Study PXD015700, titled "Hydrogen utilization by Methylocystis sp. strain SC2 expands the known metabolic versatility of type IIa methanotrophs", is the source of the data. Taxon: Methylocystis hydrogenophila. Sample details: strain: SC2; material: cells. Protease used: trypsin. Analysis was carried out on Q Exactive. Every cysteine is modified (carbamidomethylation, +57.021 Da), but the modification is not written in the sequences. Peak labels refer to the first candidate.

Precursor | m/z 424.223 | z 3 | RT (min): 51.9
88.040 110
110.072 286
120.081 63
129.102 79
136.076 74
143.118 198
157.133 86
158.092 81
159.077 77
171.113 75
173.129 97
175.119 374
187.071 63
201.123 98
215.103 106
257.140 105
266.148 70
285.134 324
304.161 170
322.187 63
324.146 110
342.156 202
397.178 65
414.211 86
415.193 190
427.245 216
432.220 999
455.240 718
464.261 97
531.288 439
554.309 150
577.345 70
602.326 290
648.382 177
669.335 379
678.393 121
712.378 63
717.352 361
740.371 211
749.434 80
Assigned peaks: 175.119 is y1 +R, 304.161 is y2 +E, 432.220 is y3 +Q, 531.288 is y4 +V, 266.148 is y4++, 602.326 is y5 +A, 717.352 is y6 +D, 285.134 is b2 +HF, 342.156 is b3 +G, 455.240 is b4 +I, 554.309 is b5 +V, 669.335 is b6 +D, 740.371 is b7 +A, 158.092 is y1-NH3, 414.211 is y3-H2O, 415.193 is y3-NH3, 324.146 is b3-H2O, 257.140 is a2, 427.245 is a4, 712.378 is a7, 143.118 is internal GI-CO, 159.077 is internal DA-CO, 171.113 is internal GI, 187.071 is internal DA, 215.103 is internal VD, 88.040 is imm(D), 110.072 is imm(H), 120.081 is imm(F)
Proposed peptide: HFGIVDAVQER
Probability: 0.99
Formula: C56H87N17O17
Calculated mass: 1269.6466 Da
Intensity explained: 85%
Bond coverage: 9 of 10
Neutral mass: 1269.647 Da